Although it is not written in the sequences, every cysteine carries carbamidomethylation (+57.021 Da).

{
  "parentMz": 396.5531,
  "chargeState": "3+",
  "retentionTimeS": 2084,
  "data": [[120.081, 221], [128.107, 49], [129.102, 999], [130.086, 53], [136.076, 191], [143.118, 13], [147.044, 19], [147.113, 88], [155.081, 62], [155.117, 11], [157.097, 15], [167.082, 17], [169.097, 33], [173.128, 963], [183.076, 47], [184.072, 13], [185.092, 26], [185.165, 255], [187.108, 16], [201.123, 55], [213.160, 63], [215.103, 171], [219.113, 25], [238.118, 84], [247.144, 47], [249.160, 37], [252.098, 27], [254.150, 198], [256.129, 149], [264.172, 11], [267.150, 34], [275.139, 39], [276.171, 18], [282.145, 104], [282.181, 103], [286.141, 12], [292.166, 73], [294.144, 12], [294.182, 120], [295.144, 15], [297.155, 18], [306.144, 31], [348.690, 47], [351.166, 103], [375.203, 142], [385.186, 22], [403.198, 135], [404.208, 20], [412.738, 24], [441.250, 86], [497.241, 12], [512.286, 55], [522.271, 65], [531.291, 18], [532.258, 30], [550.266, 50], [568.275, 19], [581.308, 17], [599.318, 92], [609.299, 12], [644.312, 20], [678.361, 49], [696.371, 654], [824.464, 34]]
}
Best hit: SLYKPSAFFK 0.99
Calculated monoisotopic mass: 1186.6386 Da
Mass error: -1.0 ppm
Protein match: Essential nuclear protein 1 (ENP1, P38333)
Position in protein: 310-319
Organism: Saccharomyces cerevisiae
Measured neutral mass: 1186.637 Da
Residues whose order the peaks leave open: S1-L2
Peak labels:
120.08	imm(F)
129.10	y1-H2O
130.09	y1-NH3
136.08	imm(Y)
147.11	y1
157.10	int PS-CO
167.08	int PS-H2O
173.13	a2
185.09	int PS
201.12	b2
219.11	int AF
238.12	int PSA-H2O
256.13	int PSA
264.17	int YK-CO
267.15	int FF-CO
276.17	y2-H2O
292.17	int YK
294.18	y2
295.14	int FF
306.14	int SAF
348.69	y6 2+
403.20	int PSAF
412.74	y7 2+
441.25	y3
512.29	y4
550.27	int PSAFF
581.31	y5-H2O
599.32	y5
678.36	y6-H2O
696.37	y6
824.46	y7

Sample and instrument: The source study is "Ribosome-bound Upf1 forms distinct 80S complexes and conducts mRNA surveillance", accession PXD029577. Species of origin: Saccharomyces cerevisiae. The sample: method: Orbitrap Fusion Lumos, C-terminal FLAG tag dataset. Protein cleavage by trypsin.